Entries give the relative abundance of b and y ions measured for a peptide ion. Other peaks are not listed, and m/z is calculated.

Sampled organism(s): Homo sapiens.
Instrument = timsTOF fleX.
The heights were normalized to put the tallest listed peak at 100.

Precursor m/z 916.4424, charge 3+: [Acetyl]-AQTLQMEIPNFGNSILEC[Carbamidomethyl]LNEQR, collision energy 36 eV
688.335	64	y11++
844.387	100	b7+
895.928	61	y15++
948.420	32	y7+
952.470	29	y16++
957.471	13	b8+
1061.504	65	y8+
1082.512	37	y18++
1146.541	89	y19++

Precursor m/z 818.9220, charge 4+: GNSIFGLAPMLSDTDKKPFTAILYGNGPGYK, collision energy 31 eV
855.400	13	y8+
857.452	12	b9+
877.485	71	y16++
968.484	100	y9+
988.492	28	b10+
1043.036	74	y19++
1086.552	45	y20++
1152.605	66	y11+

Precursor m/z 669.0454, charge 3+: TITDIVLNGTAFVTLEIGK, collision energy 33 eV
870.493	10	b8+
906.529	20	y8+
927.515	23	b9+
977.567	100	y9+
1028.562	25	b10+
1078.614	19	y10+
1099.599	14	b11+
1135.636	4	y11+

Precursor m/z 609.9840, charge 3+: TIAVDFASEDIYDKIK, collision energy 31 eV
863.949	28	y15++
894.493	53	y7+
1023.536	100	y8+
1049.479	53	b10+
1110.568	54	y9+
1181.605	83	y10+

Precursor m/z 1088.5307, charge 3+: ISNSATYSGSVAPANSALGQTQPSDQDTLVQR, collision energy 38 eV
881.400	32	b9+
968.432	59	b10+
1015.001	75	y19++
1061.522	75	y9+
1063.527	93	y20++
1067.500	41	b11+
1099.046	57	y21++
1138.537	61	b12+
1158.575	100	y10+

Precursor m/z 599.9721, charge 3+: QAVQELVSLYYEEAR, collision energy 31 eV
750.372	89	y12++
768.425	100	b7+
830.368	50	y6+
835.425	37	y14++
855.457	45	b8+
943.452	58	y7+
968.541	50	b9+
1030.484	82	y8+

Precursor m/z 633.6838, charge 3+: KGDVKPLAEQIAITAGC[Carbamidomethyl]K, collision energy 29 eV
364.165	15	y3+
833.455	18	y8+
876.969	100	b17++
885.975	71	y17++
938.531	32	b9+
961.514	35	y9+
1066.589	85	b10+
1090.556	91	y10+
1161.593	60	y11+

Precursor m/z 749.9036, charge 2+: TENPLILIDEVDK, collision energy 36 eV
718.362	16	y6+
781.445	16	b7+
831.446	56	y7+
944.530	100	y8+
1057.614	48	y9+
1154.667	81	y10+